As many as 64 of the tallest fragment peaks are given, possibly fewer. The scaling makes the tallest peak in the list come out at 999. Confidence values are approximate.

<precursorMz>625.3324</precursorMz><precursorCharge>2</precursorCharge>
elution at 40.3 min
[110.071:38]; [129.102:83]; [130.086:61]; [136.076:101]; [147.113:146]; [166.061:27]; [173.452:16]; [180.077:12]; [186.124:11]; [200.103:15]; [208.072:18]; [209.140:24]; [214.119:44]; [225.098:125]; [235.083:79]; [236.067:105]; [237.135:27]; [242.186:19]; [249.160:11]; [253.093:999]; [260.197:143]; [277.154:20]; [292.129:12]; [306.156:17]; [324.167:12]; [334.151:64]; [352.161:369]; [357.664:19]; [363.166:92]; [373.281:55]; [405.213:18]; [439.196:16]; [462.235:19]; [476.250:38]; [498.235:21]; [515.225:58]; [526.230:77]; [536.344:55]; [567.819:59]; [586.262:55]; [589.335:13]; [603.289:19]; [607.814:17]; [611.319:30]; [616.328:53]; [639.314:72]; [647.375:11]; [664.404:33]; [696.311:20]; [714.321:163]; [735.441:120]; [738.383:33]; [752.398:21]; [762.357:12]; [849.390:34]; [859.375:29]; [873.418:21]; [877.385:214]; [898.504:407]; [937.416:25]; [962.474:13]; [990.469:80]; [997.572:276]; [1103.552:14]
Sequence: DHVYAQYIIK - 99%
Modifications: none
Formula: C59H88N14O16
Theoretical neutral mass: 1248.6503 Da
Mass error: -0.0 ppm
Matched intensity: 89%
Protein match: 3-amino-5-hydroxybenzoic acid synthase family protein (SMUL_1930, A0AA86E021)
Protein's organism: Sulfurospirillum multivorans
Order taken from the database: none
What each peak is:
b2	253.093
y7	898.504
b3	352.161
y8	997.572
b7	877.385
b6	714.321
y1	147.113
y2	260.197
a2	225.098
y6	735.441
Imm-Y	136.076
int(YAQ)	363.166
y1-H2O	129.102
b8	990.469
b2-H2O	235.083
int(YAQY)	526.230
b3-H2O	334.151
y1-NH3	130.086
y9 2+	567.819
b4	515.225
y3	373.281
y4	536.344
b5	586.262
parent-H2O 2+	616.328
int(AQYI)	476.250
Imm-H	110.071
a7	849.390
y5	664.404
b7-H2O	859.375
int(HV)	237.135
int(HV-CO)	209.140
b6-H2O	696.311
int(YI)	277.154
b6 2+	357.664
int(VYAQ)	462.235
y2-H2O	242.186
int(QYI)	405.213
b7 2+	439.196
int(AQ)	200.103
b9	1103.552
a8	962.474
a3	324.167
int(QY)	292.129
int(YI-CO)	249.160
y5-NH3	647.375

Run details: Species in the dataset: Sulfurospirillum multivorans and Sulfurospirillum cavolei NBRC 109482. The sample: material: cells; extract: crude extract, short SDS gel cleanup. Peptides were produced with trypsin as the protease. Recorded with HCD fragmentation (instrument: Orbitrap Fusion).